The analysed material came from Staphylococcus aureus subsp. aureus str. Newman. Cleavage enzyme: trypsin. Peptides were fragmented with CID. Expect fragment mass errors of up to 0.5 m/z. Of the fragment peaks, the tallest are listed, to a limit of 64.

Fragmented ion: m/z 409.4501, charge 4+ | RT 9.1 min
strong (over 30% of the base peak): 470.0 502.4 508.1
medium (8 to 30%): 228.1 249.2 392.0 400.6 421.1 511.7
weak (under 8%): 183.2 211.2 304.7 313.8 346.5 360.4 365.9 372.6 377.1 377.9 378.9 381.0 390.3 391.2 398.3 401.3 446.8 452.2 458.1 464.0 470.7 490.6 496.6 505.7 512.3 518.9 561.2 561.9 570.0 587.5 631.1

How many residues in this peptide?
14 residues in total.

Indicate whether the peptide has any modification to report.
Modifications to report: none.

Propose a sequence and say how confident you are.
LNFSHGSHEEHKGR
Assignment confidence: 99%
Could also be: nothing close

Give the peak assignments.
y4++ 249.2
y9++ 518.9
y10+++ 392.0
y11++ 631.1
y11+++ 421.1
y12+++ 470.0
y13+++ 508.1
b2 228.1
b10++ 570.0
b2-NH3 211.2

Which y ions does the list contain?
y4, y9, y10, y11, y12 and y13.

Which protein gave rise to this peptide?
Pyruvate kinase (pyk, Q99TG5), residues 33 to 46.

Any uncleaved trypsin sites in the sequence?
Missed sites: 1, after K12.

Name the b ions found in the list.
b2 and b10.